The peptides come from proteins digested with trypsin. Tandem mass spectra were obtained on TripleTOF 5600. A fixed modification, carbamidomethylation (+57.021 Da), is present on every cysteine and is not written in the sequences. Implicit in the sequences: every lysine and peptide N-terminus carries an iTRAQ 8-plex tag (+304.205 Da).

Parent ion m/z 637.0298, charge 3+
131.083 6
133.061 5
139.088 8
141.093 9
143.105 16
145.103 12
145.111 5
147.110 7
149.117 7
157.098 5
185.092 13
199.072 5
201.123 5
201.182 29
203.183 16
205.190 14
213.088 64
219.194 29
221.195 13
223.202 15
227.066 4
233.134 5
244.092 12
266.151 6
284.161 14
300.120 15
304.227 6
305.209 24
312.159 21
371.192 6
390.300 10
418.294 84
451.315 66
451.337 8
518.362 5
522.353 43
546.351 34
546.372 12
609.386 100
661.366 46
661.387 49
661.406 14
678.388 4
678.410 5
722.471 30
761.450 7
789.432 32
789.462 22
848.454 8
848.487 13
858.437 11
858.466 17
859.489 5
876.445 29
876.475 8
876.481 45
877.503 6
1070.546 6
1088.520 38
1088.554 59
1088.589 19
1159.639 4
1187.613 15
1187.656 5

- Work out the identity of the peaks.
  451.315 is y1, 522.353 is y2, 609.386 is y3, 722.471 is y4, 418.294 is b1, 546.351 is b2, 661.387 is b3, 789.432 is b4, 876.475 is b5, 1088.554 is b7, 1187.613 is b8, 858.466 is b5-H2O, 1070.546 is b7-H2O, 390.300 is a1, 518.362 is a2, 157.098 is internal SP-CO, 185.092 is internal SP, 201.123 is internal LS, 213.088 is internal PD, 244.092 is internal QD, 300.120 is internal SPD, 305.209 is intact tag

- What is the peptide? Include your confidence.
  LQDQSPDVLSAK [99%]

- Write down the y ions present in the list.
  y1, y2, y3 and y4.